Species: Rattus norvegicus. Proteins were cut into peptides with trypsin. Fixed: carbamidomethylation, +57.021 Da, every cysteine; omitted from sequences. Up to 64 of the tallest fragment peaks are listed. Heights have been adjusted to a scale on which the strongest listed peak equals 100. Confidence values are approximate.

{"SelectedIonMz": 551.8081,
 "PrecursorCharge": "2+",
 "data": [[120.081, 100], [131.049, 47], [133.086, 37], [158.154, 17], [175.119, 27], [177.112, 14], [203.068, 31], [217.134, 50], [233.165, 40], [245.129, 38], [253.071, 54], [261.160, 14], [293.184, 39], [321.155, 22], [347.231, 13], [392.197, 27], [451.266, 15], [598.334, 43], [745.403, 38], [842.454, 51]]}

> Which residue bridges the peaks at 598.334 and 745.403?
Subtraction gives 147.069, which matches the residue mass of phenylalanine (F) (147.068).

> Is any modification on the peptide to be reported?
None to report.

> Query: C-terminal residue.
Residue: arginine (R).

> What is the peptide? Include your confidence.
* IFPFFIYR - 99%

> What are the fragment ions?
- 175.119: y1 +R
- 451.266: y3 +IY
- 598.334: y4 +F
- 745.403: y5 +F
- 842.454: y6 +P
- 261.160: b2 +IF
- 321.155: y2-NH3
- 233.165: a2
- 217.134: internal FP-CO
- 245.129: internal FP
- 392.197: internal FPF
- 120.081: imm F

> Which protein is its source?
Submandibular gland secretory Glx-rich protein CB (Grpcb, P08462), residues 221 to 228 (shared; other genes: 1).